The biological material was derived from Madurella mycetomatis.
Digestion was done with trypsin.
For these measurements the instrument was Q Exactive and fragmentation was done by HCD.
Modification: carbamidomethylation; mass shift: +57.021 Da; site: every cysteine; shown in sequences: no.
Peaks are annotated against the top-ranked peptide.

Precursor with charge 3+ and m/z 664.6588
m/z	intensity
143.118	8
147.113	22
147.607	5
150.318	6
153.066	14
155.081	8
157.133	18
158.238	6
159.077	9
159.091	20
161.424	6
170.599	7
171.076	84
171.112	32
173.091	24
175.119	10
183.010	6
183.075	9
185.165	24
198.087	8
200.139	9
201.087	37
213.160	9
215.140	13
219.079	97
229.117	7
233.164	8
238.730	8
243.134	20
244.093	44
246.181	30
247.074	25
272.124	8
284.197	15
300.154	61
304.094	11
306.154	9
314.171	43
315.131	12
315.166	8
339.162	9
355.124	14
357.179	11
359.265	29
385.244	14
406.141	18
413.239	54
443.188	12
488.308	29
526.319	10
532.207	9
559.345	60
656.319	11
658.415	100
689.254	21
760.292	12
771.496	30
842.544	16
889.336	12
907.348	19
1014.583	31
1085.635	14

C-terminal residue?
K, that is, lysine.

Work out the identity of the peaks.
int. VA-CO = 143.118 | y1 = 147.113 | int. TA-H2O = 155.081 | int. TG = 159.077 | int. VA = 171.112 | int. TA = 173.091 | int. AE-H2O = 183.075 | int. IV-CO = 185.165 | int. AE = 201.087 | int. IV = 213.160 | int. EL-CO = 215.140 | a2 = 219.079 | int. EL = 243.134 | int. AGD = 244.093 | y2 = 246.181 | b2 = 247.074 | int. AEA = 272.124 | int. AIV = 284.197 | int. DAI = 300.154 | b3 = 304.094 | int. AEL = 314.171 | int. AGDA = 315.131 | int. GDAI = 357.179 | y3 = 359.265 | int. IVAE = 413.239 | y4 = 488.308 | y5 = 559.345 | y6 = 658.415 | b8-H2O = 689.254 | b9-H2O = 760.292 | y7 = 771.496 | y8 = 842.544 | b10-H2O = 889.336 | b10 = 907.348 | y10 = 1014.583 | y11 = 1085.635

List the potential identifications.
DMGGSTGTAEAGDAIVAELVK
Certainty: 0.99

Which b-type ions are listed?
b2, b3 and b10.